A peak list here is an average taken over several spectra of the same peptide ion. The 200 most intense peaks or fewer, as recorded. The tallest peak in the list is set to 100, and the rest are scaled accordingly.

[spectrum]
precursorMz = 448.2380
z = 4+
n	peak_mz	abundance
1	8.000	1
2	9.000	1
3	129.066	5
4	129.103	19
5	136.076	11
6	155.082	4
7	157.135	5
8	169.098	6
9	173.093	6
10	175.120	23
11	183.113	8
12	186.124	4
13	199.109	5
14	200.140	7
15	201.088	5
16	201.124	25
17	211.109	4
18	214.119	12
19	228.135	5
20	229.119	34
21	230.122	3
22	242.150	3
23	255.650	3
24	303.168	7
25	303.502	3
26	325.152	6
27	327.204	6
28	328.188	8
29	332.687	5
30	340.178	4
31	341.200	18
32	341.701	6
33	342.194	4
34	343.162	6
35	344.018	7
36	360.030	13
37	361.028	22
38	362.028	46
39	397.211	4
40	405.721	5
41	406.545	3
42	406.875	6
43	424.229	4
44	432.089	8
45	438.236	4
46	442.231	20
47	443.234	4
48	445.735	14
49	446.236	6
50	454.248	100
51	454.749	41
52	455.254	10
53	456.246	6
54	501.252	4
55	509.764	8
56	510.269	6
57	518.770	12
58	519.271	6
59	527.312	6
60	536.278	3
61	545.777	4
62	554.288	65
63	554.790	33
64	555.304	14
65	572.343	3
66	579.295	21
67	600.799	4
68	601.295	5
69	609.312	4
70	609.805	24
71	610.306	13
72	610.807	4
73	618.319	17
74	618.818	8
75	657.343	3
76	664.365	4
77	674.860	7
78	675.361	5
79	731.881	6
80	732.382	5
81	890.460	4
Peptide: VEVNLQAEPEHNRVR [99%]
Mods: none; Calculated mass: 1788.9231 Da; Explained intensity: 73%; Cleavages seen: 10 of 14; Protein: Cyclic pyranopterin monophosphate synthase (moaC, P0A738); Residues the ladder does not order: V1-E2, H11-V14
Marked peaks: y7^2 = 454.25, y9^2 = 554.29, y7^2 13C = 454.75, b2 = 229.12, y9^2 13C = 554.79, a2 = 201.12, y10-NH3^2 = 609.81, y1 = 175.12, b4 = 442.23, y5^2 = 341.20, y10^2 = 618.32, y7-NH3^2 = 445.74, y10-NH3^2 13C = 610.31, internal-VN = 214.12, y8^2 = 518.77, y7^2 13C2 = 455.25, b3 = 328.19, y10^2 13C = 618.82, y8-H2O^2 = 509.76, y11^2 = 674.86, y7^3 = 303.17, internal-NL-CO = 200.14, y4-NH3 = 527.31, y12^2 = 731.88, internal-EVNL = 456.25, internal-EVN-H2O = 325.15, internal-EVN = 343.16, y8-H2O^2 13C = 510.27, y7-NH3^2 13C = 446.24, internal-VNL = 327.20, y5^2 13C = 341.70, y8^2 13C = 519.27, internal-AE-CO = 173.09, y6^2 = 405.72, internal-NL = 228.14, y5-NH3^2 = 332.69, y12^2 13C = 732.38, internal-AE = 201.09, y11^2 13C = 675.36, internal-VN-CO = 186.12, b2-H2O = 211.11, b4 13C = 443.23, y5-NH3 = 664.37, y10-H2O^2 = 609.31, y9-NH3^2 = 545.78, y7-NH3 = 890.46, y10-NH3^2 13C2 = 610.81, y6-NH3^2 = 397.21, y7^3 13C = 303.50, b2 13C = 230.12, internal-LQ = 242.15

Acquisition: The sample analysed here came from Escherichia coli. The fragments were produced by HCD.